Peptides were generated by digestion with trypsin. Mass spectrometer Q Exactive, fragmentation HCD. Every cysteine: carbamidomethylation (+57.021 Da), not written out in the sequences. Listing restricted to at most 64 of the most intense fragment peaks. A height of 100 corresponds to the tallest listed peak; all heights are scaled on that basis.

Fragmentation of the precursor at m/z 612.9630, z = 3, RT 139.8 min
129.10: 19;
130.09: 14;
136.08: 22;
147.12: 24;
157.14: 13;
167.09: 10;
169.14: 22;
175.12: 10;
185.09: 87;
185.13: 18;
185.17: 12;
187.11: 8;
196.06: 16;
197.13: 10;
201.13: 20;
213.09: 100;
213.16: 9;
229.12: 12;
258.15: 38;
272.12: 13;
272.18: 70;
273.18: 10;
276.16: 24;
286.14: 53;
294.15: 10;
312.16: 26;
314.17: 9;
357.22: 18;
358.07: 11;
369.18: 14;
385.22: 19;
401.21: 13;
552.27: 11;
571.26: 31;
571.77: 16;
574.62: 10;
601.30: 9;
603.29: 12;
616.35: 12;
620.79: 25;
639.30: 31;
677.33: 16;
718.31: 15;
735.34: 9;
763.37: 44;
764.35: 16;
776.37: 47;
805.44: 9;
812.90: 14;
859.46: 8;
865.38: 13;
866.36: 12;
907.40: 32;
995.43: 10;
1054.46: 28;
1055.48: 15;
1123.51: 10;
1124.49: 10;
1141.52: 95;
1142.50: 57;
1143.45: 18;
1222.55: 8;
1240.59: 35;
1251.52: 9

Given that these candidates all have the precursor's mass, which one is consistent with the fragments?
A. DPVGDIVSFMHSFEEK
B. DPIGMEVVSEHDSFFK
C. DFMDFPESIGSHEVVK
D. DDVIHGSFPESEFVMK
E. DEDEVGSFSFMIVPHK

Which one? A, DPVGDIVSFMHSFEEK.

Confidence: almost certain
Fragment annotation:
147.12: y1
276.16: y2
552.27: y4
639.30: y5
776.37: y6
907.40: y7
1054.46: y8
1141.52: y9
571.26: y9++
1240.59: y10
620.79: y10++
677.33: y11++
763.37: y13++
812.90: y14++
574.62: y15+++
213.09: b2
312.16: b3
369.18: b4
129.10: y1-H2O
130.09: y1-NH3
258.15: y2-H2O
1123.51: y9-H2O
1124.49: y9-NH3
1222.55: y10-H2O
294.15: b3-H2O
185.09: a2
169.14: internal PV-CO
185.17: internal IV-CO
187.11: internal VS
197.13: internal PV
213.16: internal IV
229.12: internal DI
272.12: internal VGD
286.14: internal GDI
385.22: internal VGDI